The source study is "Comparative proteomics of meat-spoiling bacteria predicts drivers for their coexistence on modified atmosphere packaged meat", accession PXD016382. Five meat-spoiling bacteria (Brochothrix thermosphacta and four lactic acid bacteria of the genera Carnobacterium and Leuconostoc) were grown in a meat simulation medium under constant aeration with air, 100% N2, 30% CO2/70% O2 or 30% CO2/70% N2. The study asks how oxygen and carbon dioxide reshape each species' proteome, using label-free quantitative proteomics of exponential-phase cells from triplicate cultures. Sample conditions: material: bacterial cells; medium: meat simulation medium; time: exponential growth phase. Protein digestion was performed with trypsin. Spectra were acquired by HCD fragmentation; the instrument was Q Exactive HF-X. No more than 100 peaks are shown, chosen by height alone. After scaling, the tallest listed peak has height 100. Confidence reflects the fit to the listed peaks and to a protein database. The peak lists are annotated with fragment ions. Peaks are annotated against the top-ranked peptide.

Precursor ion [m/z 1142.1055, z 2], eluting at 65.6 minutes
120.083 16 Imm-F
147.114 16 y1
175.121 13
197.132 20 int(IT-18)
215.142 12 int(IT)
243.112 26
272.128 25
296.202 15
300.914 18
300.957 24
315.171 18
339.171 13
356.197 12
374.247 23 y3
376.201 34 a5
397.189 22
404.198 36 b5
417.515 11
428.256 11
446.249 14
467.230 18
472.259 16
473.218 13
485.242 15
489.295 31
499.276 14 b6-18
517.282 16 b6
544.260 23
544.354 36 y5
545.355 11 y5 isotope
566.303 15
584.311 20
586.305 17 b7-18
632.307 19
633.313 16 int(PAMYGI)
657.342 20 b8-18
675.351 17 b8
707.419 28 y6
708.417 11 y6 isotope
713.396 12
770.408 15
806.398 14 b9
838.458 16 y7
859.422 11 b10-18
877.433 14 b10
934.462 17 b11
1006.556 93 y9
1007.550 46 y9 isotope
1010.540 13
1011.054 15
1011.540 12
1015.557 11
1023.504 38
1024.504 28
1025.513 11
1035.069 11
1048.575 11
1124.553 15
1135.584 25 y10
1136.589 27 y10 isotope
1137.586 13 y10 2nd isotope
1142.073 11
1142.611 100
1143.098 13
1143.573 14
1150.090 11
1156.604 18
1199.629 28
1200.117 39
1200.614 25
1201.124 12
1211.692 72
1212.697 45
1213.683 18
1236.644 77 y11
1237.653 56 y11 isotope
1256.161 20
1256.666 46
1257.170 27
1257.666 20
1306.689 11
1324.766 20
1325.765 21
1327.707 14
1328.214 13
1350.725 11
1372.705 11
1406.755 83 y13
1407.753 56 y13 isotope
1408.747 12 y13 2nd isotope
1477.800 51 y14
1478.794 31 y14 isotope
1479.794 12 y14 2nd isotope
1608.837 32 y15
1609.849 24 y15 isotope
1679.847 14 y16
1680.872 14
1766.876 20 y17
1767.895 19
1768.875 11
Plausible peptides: {"AGAGFLSAMAGITEPAMYGINLK": "high, 90%"}
Mods: none
Cleavages seen: 15 of 22
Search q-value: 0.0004
Observed mass: 2282.196 Da
Order not fixed by the main ion series: A1-F5, P15-A16, G19-I20, N21-L22